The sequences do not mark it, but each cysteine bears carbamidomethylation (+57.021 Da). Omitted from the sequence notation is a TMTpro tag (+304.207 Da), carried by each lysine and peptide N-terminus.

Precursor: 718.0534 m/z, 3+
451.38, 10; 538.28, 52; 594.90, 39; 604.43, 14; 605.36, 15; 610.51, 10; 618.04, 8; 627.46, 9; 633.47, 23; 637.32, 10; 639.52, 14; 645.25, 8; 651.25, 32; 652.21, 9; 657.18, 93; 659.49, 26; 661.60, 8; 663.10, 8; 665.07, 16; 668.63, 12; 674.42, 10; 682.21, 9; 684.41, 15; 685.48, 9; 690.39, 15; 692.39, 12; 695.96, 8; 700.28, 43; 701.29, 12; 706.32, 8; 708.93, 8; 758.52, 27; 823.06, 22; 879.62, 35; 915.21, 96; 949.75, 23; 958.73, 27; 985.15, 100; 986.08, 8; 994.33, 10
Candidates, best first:
#1 VSNSPSQAIEVVELASAF [tentative, 60%]
Annotated peaks: b9++ 594.90, b3 605.36, y6 637.32, b10++ 659.49, b4-H2O 674.42, b4 692.39, b11++ 708.93, b12++ 758.52, b13++ 823.06, b14++ 879.62, b15++ 915.21, b16-H2O++ 949.75, b16++ 958.73, b17-H2O++ 985.15, b17++ 994.33

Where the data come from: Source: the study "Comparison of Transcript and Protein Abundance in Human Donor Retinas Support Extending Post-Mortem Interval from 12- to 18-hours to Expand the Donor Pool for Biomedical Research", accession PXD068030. The sample was taken from Homo sapiens. Sample details: material: retina (macular punch inferior to fovea); mixed in multiplex: post-mortem interval 12 h and 18 h, 7 donors; fraction: high pH fraction 22% acetonitrile. Digestion: trypsin. Fragmentation was carried out by CID, with Orbitrap Eclipse as the instrument. The fragment scans are low resolution (about ±0.5 m/z).